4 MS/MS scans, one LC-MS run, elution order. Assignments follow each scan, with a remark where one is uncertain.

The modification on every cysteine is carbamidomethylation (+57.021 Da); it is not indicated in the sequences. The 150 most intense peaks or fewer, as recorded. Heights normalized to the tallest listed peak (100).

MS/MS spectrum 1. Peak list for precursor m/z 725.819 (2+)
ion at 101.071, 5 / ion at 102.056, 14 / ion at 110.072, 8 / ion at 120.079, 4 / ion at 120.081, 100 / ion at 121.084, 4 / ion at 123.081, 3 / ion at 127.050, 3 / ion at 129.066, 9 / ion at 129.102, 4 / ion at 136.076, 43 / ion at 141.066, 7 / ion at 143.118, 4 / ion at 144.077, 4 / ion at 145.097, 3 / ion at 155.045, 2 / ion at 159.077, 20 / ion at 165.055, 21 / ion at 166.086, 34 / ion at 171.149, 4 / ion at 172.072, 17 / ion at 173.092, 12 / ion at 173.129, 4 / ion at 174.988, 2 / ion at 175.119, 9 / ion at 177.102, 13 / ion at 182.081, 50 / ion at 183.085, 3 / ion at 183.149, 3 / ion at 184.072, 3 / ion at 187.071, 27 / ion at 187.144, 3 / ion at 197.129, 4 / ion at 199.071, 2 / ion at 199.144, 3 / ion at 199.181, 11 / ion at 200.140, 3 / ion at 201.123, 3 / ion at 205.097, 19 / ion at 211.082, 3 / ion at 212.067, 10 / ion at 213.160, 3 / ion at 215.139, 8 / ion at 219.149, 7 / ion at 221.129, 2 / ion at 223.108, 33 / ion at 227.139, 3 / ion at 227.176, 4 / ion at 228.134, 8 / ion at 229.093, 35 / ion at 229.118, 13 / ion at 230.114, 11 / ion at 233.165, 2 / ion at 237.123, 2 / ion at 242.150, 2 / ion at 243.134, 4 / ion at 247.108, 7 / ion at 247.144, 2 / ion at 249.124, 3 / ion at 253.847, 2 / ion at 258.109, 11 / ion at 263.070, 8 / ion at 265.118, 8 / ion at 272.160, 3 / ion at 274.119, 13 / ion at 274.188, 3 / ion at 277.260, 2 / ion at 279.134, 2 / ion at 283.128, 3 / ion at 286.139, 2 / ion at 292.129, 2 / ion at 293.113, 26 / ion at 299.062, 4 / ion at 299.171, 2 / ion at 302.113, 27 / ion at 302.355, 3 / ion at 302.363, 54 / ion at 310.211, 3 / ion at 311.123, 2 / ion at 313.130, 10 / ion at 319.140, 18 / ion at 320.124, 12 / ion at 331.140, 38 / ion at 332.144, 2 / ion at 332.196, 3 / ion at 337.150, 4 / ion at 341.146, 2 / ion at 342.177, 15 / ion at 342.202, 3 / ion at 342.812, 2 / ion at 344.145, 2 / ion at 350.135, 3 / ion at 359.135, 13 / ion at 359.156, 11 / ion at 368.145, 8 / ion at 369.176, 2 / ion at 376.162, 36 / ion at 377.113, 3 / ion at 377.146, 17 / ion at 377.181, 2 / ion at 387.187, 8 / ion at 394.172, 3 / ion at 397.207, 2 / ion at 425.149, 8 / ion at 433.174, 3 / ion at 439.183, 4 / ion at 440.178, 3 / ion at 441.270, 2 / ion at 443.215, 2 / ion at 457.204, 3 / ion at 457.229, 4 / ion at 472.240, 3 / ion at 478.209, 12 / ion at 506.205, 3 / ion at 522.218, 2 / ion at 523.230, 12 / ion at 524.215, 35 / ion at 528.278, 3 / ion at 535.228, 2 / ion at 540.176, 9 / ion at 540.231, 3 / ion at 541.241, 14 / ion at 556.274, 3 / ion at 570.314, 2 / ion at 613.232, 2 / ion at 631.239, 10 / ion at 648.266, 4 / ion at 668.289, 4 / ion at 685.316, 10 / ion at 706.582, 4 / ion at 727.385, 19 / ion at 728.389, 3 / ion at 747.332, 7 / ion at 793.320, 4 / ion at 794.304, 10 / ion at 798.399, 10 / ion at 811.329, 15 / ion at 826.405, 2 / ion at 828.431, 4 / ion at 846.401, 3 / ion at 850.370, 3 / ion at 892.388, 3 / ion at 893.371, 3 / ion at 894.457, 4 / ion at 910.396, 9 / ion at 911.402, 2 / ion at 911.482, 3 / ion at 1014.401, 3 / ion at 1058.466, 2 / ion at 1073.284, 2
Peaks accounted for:
* 120.081 = F immonium
* 121.084 = F immonium iso1
* 136.076 = Y immonium
* 141.066 = b2-H2O
* 159.077 = b2
* 166.086 = y1
* 205.097 = y2-H2O
* 223.108 = y2
* 229.093 = int GNG
* 272.160 = b3
* 286.139 = int GLD
* 319.140 = y3-H2O
* 320.124 = y3-NH3
* 337.150 = y3
* 369.176 = b4-H2O
* 376.162 = y4-H2O
* 377.113 = int DM(ox)N
* 377.146 = y4-NH3
* 377.181 = int NYV
* 387.187 = b4
* 394.172 = y4
* 425.149 = int M(ox)NY
* 433.174 = int GLDM(ox)
* 524.215 = y5-NH3
* 540.176 = int DM(ox)NY
* 541.241 = y5
* 631.239 = b6-NH3
* 648.266 = b6
* 747.332 = b7-CH4SO
* 793.320 = b7-H2O
* 794.304 = b7-NH3
* 811.329 = b7
* 846.401 = b8-CH4SO
* 892.388 = b8-H2O
* 893.371 = b8-NH3
* 910.396 = b8
* 911.402 = b8 iso1
Possible sequences: {"TGLDM(ox)NYVFGNGF": "99%"}

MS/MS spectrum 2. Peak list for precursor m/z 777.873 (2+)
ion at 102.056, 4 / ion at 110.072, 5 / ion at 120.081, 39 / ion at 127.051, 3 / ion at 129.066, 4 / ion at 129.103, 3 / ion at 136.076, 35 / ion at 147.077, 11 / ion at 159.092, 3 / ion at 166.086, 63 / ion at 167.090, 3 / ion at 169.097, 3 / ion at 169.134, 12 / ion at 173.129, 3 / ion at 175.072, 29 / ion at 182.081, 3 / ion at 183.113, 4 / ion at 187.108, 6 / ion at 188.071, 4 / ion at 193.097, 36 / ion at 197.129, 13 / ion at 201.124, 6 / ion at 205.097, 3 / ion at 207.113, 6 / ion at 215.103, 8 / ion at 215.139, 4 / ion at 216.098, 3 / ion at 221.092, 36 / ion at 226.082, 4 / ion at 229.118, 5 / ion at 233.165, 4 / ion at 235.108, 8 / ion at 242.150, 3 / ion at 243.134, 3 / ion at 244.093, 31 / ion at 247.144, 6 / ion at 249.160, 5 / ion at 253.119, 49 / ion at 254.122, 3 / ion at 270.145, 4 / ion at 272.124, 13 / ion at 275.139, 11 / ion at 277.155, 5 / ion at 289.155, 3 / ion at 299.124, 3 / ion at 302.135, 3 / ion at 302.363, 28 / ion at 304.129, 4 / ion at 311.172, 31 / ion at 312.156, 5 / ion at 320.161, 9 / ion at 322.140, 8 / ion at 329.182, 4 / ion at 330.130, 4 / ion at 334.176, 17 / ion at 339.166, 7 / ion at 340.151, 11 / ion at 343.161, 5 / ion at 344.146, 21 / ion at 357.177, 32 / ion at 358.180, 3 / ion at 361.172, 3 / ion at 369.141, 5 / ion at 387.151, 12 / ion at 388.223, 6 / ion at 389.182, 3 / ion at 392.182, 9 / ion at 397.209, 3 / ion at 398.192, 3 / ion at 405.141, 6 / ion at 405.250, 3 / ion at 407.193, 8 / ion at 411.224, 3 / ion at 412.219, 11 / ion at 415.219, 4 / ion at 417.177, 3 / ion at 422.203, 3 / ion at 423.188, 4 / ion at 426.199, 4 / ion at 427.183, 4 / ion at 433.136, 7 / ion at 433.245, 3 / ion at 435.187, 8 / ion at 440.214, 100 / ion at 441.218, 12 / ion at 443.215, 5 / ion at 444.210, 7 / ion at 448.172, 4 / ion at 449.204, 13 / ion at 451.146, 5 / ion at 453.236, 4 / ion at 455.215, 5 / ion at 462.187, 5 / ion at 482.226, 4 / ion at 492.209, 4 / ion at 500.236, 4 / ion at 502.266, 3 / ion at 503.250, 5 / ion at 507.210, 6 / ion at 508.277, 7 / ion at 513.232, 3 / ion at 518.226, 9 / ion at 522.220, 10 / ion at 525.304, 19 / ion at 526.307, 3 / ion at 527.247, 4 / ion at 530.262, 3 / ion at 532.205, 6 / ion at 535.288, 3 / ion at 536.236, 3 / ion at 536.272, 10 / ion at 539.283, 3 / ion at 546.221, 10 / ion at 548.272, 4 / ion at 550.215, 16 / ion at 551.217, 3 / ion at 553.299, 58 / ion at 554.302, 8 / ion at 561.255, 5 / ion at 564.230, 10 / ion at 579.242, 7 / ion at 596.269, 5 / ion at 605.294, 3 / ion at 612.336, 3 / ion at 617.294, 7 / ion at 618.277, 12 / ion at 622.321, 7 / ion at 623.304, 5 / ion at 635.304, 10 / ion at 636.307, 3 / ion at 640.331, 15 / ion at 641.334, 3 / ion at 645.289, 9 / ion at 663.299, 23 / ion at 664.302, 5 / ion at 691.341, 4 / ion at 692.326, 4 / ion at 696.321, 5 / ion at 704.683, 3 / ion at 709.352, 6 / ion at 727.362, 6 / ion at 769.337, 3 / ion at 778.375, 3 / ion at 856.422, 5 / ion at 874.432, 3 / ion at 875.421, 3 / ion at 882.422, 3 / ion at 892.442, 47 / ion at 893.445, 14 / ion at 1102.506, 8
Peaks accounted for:
* 102.056 = E immonium
* 120.081 = F immonium
* 136.076 = Y immonium
* 166.086 = y1
* 167.090 = y1 iso1
* 193.097 = a2
* 221.092 = b2
* 235.108 = y2-H2O
* 253.119 = y2
* 254.122 = y2 iso1
* 311.172 = int PVN
* 312.156 = int DVP
* 322.140 = y3-H2O
* 330.130 = int DDV
* 334.176 = b3
* 339.166 = int NEI-H2O
* 340.151 = y3
* 343.161 = int VNE
* 344.146 = int LDD
* 357.177 = int NEI
* 358.180 = int NEI iso1
* 392.182 = int YLD
* 411.224 = int DVPV
* 427.183 = int DDVP
* 440.214 = int PVNE
* 441.218 = int PVNE iso1
* 443.215 = int LDDV
* 444.210 = int NEIS
* 449.204 = b4
* 453.236 = y4
* 507.210 = int YLDD
* 536.236 = a5
* 546.221 = b5-H2O
* 553.299 = int PVNEI
* 554.302 = int PVNEI iso1
* 564.230 = b5
* 635.304 = a6
* 636.307 = a6 iso1
* 640.331 = int PVNEIS
* 641.334 = int PVNEIS iso1
* 645.289 = b6-H2O
* 663.299 = b6
* 664.302 = b6 iso1
* 696.321 = y6
* 874.432 = y8-H2O
* 875.421 = y8-NH3
* 892.442 = y8
* 893.445 = y8 iso1
* 1102.506 = b10
Possible sequences: {"GYLDDVPVNEISSF": "99%"}

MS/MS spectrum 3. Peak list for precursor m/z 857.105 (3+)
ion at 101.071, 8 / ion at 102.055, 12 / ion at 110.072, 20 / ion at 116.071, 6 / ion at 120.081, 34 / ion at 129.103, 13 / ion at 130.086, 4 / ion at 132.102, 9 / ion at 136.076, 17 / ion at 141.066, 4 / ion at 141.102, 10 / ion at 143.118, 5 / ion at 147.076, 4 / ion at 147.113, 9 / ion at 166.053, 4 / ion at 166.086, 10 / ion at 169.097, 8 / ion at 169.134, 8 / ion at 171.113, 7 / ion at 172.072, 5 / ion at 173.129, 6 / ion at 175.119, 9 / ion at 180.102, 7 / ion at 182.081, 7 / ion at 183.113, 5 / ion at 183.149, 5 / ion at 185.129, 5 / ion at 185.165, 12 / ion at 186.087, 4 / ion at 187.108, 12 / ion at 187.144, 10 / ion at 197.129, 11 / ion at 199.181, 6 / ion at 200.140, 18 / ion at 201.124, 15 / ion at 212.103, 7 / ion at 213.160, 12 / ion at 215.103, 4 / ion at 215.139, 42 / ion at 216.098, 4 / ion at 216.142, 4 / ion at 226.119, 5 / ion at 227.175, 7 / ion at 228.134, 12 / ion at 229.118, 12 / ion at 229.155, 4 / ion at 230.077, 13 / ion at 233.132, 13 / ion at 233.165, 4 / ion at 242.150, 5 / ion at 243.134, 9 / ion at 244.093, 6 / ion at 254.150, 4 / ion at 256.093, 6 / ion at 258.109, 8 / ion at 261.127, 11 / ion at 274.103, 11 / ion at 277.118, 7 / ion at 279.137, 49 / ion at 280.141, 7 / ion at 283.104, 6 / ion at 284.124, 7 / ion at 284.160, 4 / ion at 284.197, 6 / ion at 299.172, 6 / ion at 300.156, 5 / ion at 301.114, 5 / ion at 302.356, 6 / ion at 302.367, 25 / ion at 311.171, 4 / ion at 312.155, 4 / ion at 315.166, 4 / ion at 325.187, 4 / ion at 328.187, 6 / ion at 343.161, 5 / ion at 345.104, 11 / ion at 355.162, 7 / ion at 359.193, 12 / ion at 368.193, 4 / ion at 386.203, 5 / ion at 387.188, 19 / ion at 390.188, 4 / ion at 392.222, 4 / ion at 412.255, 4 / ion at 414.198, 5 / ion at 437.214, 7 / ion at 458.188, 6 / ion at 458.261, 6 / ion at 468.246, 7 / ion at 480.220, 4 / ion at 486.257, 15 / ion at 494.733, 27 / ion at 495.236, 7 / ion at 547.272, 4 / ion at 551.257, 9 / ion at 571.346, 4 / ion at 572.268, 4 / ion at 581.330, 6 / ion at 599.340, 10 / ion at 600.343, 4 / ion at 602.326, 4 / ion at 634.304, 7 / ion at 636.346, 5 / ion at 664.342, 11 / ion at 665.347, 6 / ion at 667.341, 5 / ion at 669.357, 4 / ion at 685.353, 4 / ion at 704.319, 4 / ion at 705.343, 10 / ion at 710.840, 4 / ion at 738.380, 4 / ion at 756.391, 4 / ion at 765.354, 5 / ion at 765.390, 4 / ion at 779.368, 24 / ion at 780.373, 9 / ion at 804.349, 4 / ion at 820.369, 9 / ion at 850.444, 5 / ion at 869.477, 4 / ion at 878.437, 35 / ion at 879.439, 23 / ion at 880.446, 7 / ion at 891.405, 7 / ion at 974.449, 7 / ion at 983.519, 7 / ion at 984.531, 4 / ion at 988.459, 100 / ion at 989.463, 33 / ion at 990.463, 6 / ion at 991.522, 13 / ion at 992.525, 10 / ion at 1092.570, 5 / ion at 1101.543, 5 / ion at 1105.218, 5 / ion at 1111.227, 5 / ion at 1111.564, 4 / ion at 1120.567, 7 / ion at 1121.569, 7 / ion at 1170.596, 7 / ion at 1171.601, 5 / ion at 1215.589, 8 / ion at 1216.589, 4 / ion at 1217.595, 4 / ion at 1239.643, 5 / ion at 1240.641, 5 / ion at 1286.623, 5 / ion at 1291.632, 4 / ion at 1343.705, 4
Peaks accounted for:
* 101.071 = Q immonium
* 102.055 = E immonium
* 129.103 = y1-H2O
* 130.086 = y1-NH3
* 141.066 = b2-H2O
* 147.113 = y1
* 228.134 = int LGG
* 256.093 = b3-H2O
* 258.109 = int AAD
* 274.103 = b3
* 284.124 = int PAD
* 299.172 = int LAN
* 300.156 = int ADL
* 315.166 = int LGGS
* 325.187 = int NLP
* 328.187 = int DIV
* 355.162 = int PADA
* 359.193 = a4
* 386.203 = y3-H2O
* 387.188 = b4
* 412.255 = int LANL
* 414.198 = int DLAN
* 458.261 = a5
* 468.246 = b5-H2O
* 486.257 = b5
* 494.733 = y9²⁺
* 495.236 = y9²⁺ iso1
* 547.272 = y4
* 571.346 = a6
* 581.330 = b6-H2O
* 599.340 = b6
* 600.343 = b6 iso1
* 634.304 = y5
* 705.343 = y6
* 820.369 = y7
* 891.405 = y8
* 988.459 = y9
* 989.463 = y9 iso1
* 990.463 = y9 iso2
* 1101.543 = y10
* 1170.596 = b13
* 1171.601 = b13 iso1
* 1215.589 = y11
* 1216.589 = y11 iso1
* 1217.595 = y11 iso2
* 1286.623 = y12
Possible sequences: {"GTDIVLGGSLAADLANLPADASE(me)QEK": "75%", "GTDIVLGGSLAADLANLPADASEQE(me)K": "15%"}
These differ only in where the modification sits.

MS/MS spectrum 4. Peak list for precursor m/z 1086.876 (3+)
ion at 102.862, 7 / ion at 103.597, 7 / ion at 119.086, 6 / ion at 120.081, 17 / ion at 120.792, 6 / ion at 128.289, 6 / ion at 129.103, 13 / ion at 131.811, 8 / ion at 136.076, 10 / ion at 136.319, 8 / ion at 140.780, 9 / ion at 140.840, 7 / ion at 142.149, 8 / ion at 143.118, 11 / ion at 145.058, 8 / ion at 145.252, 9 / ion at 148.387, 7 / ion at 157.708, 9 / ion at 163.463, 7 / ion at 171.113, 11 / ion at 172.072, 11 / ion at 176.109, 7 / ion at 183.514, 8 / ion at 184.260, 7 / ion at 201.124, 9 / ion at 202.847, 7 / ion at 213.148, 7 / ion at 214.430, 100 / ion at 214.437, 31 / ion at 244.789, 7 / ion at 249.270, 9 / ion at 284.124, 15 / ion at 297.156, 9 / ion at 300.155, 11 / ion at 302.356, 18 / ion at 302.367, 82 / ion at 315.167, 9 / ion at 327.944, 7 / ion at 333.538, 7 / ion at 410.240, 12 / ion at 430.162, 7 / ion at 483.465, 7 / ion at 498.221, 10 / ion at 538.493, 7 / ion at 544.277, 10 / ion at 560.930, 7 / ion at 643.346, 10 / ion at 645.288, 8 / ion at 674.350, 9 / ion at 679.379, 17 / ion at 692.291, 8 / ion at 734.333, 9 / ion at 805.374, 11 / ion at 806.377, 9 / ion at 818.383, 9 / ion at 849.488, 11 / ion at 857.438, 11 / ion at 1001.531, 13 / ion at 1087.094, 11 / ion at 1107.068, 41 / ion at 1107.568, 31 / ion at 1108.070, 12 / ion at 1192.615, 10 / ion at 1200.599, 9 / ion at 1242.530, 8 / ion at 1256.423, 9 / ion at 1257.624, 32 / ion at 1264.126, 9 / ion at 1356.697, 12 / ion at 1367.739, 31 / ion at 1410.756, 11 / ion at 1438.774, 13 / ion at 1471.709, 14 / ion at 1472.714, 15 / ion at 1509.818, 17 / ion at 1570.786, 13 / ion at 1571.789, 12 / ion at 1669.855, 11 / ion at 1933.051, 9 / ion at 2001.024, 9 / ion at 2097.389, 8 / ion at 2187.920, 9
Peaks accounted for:
* 120.081 = F immonium
* 201.124 = b2
* 284.124 = int PDA
* 297.156 = b4-H2O
* 300.155 = int GIE
* 315.167 = b4
* 410.240 = b5-H2O
* 544.277 = int PDALF
* 643.346 = int PDALFV
* 674.350 = y6
* 1107.068 = y20²⁺
* 1107.568 = y20²⁺ iso1
* 1108.070 = y20²⁺ iso2
* 1200.599 = y10
* 1257.624 = y11
* 1356.697 = y12
* 1471.709 = y13
* 1472.714 = y13 iso1
* 1570.786 = y14
* 1571.789 = y14 iso1
* 1669.855 = y15
* 2001.024 = b20
Possible sequences: {"SLGGIENM(ox)GGLPDALFVVDVGFEHIAVEEAR at M+1": "50%", "SLGGIEN(deam)M(ox)GGLPDALFVVDVGFEHIAVEEAR": "40%"}
The 1 Da shift has two readings: isotope or deamidation.

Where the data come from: The sample is from Legionella pneumophila. Protease for the digest: trypsin. Acquisition details: instrument Q Exactive, fragmentation HCD.